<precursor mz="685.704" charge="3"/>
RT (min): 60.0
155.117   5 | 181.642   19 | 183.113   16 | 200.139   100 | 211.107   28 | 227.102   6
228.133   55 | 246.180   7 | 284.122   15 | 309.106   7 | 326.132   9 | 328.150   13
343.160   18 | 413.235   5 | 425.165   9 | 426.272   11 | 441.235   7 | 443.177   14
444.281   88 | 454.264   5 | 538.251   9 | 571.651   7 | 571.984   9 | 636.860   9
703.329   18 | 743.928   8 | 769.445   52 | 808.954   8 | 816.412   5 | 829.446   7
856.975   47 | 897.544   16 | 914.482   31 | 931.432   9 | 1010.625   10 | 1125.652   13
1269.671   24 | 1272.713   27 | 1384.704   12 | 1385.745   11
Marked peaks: y2 246.180; y4 444.281; y7 769.445; y8 897.544; y9 1010.625; y10 1125.652; y11 1272.713; y11++ 636.860; y13++ 743.928; y15++ 856.975; y15+++ 571.651; y16++ 914.482; b2 228.133; b3 343.160; y4-H2O 426.272; b2-NH3 211.107; b3-NH3 326.132; a2 200.139; internal-PE 227.102; internal-PET 328.150; internal-PETI 441.235; internal-DPET 443.177; internal-DLKP 454.264; internal-PETIFD 703.329; y15+++ isotope 571.984
Top candidate: NLDPETIFDLKPLDPTVK (99%)
Mods: none | Molecular formula: C94H151N21O30 | Theoretical neutral mass: 2054.0936 Da | Bond coverage: 10 of 17 | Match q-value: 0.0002 | Source protein: NADPH--cytochrome P450 reductase (NCP1, P16603) | Position in protein: 326-343 | Organism: Saccharomyces cerevisiae | Neutral mass: 2054.090 Da | Cleavage: one end was not made by the enzyme | Order not fixed by the main ion series: N1-L2, P4-E5, T6-I7, P12-D14, P15-T16, V17-K18

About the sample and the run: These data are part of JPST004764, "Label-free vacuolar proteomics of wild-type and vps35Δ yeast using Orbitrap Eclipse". The sample is from Saccharomyces cerevisiae. The sample: strain: BY4741; material: isolated vacuoles; genotype: wild type; time: stationary phase. Proteins were digested with trypsin. MS/MS on Orbitrap Eclipse, fragmentation by HCD.